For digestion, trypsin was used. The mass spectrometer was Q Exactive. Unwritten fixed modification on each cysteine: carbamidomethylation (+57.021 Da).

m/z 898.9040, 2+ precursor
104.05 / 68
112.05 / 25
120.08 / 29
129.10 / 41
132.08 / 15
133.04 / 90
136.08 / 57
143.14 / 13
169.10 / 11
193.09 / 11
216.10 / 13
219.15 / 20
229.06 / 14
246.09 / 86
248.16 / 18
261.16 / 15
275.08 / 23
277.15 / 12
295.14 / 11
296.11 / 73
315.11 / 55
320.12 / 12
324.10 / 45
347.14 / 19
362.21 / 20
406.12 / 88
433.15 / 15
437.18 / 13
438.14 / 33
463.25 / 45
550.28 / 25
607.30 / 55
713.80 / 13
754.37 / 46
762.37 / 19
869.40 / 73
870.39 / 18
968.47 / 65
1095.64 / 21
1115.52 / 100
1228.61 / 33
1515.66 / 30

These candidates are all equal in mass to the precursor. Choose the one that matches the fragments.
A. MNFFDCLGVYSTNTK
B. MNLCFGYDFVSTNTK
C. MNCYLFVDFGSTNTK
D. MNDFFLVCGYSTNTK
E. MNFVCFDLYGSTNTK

Answer: C

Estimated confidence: 99%
Ions assigned:
m/z 248.16: y2
m/z 362.21: y3
m/z 463.25: y4
m/z 550.28: y5
m/z 607.30: y6
m/z 754.37: y7
m/z 869.40: y8
m/z 968.47: y9
m/z 1115.52: y10
m/z 1228.61: y11
m/z 246.09: b2
m/z 406.12: b3
m/z 129.10: y1-H2O
m/z 229.06: b2-NH3
m/z 216.10: internal-TN
m/z 275.08: internal-NC
m/z 277.15: internal-YL
m/z 296.11: internal-CY-CO
m/z 320.12: internal-DFG
m/z 324.10: internal-CY
m/z 437.18: internal-CYL
m/z 438.14: internal-NCY
m/z 104.05: imm(M)
m/z 120.08: imm(F)
m/z 133.04: imm(C(cam))
m/z 136.08: imm(Y)